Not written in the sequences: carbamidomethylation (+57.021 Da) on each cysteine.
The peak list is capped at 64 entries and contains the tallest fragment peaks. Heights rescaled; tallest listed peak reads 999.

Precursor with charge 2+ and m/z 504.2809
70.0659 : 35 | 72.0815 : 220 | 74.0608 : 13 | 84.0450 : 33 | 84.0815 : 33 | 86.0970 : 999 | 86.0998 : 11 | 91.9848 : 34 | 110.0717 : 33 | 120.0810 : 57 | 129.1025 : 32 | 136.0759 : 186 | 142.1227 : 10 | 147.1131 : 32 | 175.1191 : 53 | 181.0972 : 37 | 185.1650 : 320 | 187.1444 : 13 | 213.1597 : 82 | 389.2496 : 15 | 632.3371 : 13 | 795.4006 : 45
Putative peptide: IVYQDLTR
Estimated confidence: 0.95
Close rivals: nothing close
PTMs: none; Formula: C45H74N12O14; Mass error: +2.5 ppm; Explained intensity: 86%; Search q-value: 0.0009; Neutral mass: 1006.547 Da; Residues whose order the peaks leave open: I1-V2, Q4-D5, L6-T7
Matched peaks: 72.0815 imm. V | 74.0608 imm. T | 84.0450 imm. Q-NH3 | 86.0970 imm. L/I | 136.0759 imm. Y | 175.1191 y1 | 185.1650 a2 | 213.1597 b2 | 389.2496 y3 | 632.3371 y5 | 795.4006 y6

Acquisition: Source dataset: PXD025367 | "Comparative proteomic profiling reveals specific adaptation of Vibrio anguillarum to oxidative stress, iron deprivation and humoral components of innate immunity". Sample: Vibrio anguillarum. The study examines how the fish pathogen Vibrio anguillarum adapts its proteome to conditions mimicking vibriosis: growth phase, oxidative stress, iron limitation and exposure to salmon serum (complement). Cell pellets and secretomes were profiled by label-free proteomics. The peptides come from proteins digested with trypsin. Acquisition details: instrument Q Exactive, fragmentation HCD.